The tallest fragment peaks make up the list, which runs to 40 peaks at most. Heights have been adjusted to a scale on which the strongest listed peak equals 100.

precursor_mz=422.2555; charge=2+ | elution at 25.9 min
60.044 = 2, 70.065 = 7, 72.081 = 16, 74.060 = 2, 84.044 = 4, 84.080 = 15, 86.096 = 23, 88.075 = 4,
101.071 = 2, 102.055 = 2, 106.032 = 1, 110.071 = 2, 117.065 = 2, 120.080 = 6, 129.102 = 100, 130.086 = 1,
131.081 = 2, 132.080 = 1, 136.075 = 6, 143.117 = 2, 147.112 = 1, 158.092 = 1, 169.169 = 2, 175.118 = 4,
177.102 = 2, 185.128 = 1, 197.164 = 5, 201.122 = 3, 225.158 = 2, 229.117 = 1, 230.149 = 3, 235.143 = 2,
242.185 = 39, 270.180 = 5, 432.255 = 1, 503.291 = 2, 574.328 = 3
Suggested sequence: [Carbamidomethyl]-VLAAGSLR [0.55]
Observed mass: 842.496 Da
Matched peaks: 60.044 (immonium S), 72.081 (immonium V), 86.096 (immonium L/I), 129.102 (a1), 158.092 (y1-17), 175.118 (y1), 185.128 (int LA), 201.122 (int SL), 242.185 (a2), 270.180 (b2), 432.255 (y4), 503.291 (y5), 574.328 (y6)

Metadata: Experimental condition: genotype: wild type. Proteolytic enzyme: trypsin. The method of fragmentation was HCD.